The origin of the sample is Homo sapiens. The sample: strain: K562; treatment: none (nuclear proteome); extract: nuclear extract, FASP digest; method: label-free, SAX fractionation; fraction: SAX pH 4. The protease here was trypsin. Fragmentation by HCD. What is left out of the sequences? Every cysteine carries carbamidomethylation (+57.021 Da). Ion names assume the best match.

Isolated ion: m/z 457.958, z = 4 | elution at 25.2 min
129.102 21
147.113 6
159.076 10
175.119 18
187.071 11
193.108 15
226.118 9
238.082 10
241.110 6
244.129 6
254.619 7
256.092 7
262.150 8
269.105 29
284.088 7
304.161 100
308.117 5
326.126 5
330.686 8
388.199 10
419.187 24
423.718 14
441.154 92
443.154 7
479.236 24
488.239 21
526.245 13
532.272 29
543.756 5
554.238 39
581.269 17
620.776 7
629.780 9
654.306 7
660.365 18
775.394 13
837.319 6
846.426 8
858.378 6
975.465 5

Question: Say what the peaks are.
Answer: 159.076 [internal GE-CO] | 175.119 [y1] | 187.071 [internal GE] | 241.110 [a2] | 244.129 [internal DK] | 269.105 [b2] | 304.161 [y2] | 308.117 [b3-H2O] | 326.126 [b3] | 330.686 [y5^2] | 388.199 [y6^2] | 419.187 [y3] | 423.718 [y7^2] | 441.154 [b4] | 479.236 [y8-H2O^2] | 488.239 [y8^2] | 526.245 [a5] | 532.272 [y4] | 543.756 [y9-H2O^2] | 554.238 [b5] | 581.269 [y10^2] | 629.780 [y11-NH3^2] | 660.365 [y5] | 775.394 [y6] | 837.319 [b8-NH3] | 846.426 [y7] | 975.465 [y8]

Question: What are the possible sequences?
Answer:
  HMGDLNGEEADKLDER [very high, 99%]

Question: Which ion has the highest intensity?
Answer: The ion y2 accounts for m/z 304.161: the last 2 residues (ER), charge 1+.

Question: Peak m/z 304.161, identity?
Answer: The ion observed at m/z 304.161 is y2. It represents the last 2 residues (ER), charge 1+.